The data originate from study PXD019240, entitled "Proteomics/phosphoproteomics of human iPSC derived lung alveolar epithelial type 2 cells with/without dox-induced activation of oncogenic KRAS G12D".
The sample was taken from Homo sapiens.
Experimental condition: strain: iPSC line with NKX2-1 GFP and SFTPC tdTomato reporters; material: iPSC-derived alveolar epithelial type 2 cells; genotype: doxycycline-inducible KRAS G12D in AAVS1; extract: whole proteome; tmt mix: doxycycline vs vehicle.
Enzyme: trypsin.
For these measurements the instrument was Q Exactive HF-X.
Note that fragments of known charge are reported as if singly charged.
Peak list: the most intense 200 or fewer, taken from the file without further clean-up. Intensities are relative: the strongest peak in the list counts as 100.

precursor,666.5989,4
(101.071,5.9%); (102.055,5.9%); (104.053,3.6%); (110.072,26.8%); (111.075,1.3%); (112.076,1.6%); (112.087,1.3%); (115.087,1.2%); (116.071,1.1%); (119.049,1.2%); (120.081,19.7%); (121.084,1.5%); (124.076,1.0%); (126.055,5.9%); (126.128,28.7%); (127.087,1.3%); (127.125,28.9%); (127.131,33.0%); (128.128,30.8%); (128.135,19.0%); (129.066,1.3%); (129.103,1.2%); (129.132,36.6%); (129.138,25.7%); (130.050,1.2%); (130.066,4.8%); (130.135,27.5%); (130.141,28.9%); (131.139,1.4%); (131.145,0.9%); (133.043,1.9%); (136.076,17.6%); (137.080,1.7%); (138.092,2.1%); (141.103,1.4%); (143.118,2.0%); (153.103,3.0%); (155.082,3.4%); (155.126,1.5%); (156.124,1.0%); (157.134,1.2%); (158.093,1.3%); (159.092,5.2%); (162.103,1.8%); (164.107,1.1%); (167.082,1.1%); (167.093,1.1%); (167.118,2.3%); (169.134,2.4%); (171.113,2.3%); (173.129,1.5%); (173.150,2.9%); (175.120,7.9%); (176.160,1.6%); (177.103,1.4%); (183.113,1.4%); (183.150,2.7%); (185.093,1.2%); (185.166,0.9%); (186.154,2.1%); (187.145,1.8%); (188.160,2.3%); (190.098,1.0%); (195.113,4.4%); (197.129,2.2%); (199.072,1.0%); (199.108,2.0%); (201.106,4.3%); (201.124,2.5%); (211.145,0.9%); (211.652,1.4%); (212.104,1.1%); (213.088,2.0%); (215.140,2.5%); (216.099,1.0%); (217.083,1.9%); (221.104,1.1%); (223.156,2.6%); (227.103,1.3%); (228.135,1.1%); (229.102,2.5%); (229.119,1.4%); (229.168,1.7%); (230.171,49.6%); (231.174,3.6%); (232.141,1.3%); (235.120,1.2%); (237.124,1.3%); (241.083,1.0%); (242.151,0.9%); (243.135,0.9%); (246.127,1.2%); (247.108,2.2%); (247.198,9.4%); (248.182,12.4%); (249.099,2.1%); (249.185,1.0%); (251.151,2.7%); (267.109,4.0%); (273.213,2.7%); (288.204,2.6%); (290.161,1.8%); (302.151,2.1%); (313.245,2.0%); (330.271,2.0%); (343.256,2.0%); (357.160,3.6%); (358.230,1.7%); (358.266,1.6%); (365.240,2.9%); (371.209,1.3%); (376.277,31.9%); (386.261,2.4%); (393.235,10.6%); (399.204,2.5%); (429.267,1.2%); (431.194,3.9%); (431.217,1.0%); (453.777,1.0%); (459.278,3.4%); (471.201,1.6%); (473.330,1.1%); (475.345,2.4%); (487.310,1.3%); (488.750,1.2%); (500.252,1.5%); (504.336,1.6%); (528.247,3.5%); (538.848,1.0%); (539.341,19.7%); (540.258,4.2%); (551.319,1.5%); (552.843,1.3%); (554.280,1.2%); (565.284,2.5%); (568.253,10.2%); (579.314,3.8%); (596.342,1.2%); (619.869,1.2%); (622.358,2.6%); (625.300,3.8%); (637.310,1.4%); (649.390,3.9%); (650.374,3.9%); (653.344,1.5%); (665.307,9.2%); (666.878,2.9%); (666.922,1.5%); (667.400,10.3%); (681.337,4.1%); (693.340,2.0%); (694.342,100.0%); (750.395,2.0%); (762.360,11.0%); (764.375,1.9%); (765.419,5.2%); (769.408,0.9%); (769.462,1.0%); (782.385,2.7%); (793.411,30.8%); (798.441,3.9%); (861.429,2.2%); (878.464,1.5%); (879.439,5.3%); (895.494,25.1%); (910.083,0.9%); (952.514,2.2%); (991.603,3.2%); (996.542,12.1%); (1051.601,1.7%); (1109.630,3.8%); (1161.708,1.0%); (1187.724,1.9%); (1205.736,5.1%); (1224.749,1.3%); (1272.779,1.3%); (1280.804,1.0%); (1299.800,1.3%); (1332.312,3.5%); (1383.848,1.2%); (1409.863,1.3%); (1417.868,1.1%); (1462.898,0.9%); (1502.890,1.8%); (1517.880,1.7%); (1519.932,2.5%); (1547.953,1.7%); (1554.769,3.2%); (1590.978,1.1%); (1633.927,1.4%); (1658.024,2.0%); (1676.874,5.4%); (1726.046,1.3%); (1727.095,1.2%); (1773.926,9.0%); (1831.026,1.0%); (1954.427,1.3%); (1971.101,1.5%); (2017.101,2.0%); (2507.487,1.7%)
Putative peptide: [TMT6plex]-YWDVPPPGFEHITPMQYK[TMT6plex]
Match confidence: 0.99
Modifications: a TMT 6/10/11-plex tag on the N-terminus and a TMT 6/10/11-plex tag on K18
Chemical formula: C122[13C]8H185N25[15N]2O31S
Theoretical neutral mass: 2662.3660 Da
Precursor error: +0.2 ppm
Matched intensity: 74%
Bonds covered: 12 of 17
Taxon: Homo sapiens
Stretches of unproven order: P7-H11, M15-Q16
Annotated peaks: y1 376.277, y2 539.341, y4 798.441, y5 895.494, y6 996.542, y7 1109.630, y12 1676.874, y13 1773.926, b1 393.235, b2 579.314, b3 694.342, b4 793.411, b11 1554.769, y1-H2O 358.266, y3-H2O 649.390, y3-NH3 650.374, y5-NH3 878.464, a1 365.240, a2 551.319, a4 765.419, PG-CO internal 127.087, PG internal 155.082, PP-CO internal 167.118, VP-CO internal 169.134, TP-CO internal 171.113, IT-CO internal 187.145, PP internal 195.113, VP internal 197.129, TP internal 199.108, PM-CO internal 201.106, IT internal 215.140, HI-CO internal 223.156, PM internal 229.102, EH-H2O internal 249.099, HI internal 251.151, EH internal 267.109, PGF internal 302.151, PMQ internal 357.160, PPGF internal 399.204, PGFE internal 431.194, GFEH internal 471.201, PPGFE internal 528.247, PGFEH internal 568.253, PPPGFE internal 625.300, PPGFEH internal 665.307, PGFEHI internal 681.337, immonium Q 101.071, immonium E 102.055, immonium M 104.053, immonium H 110.072, immonium F 120.081, immonium Y 136.076, immonium W 159.092, intact tag 230.171, tag reporter 126.128, tag reporter 127.125, tag reporter 127.131, tag reporter 128.128, tag reporter 128.135, tag reporter 129.132, tag reporter 129.138, tag reporter 130.135, tag reporter 130.141, tag reporter 131.139, tag reporter 131.145, immonium H M+1 111.075, immonium F M+1 121.084, immonium Y M+1 137.080, intact tag M+1 231.174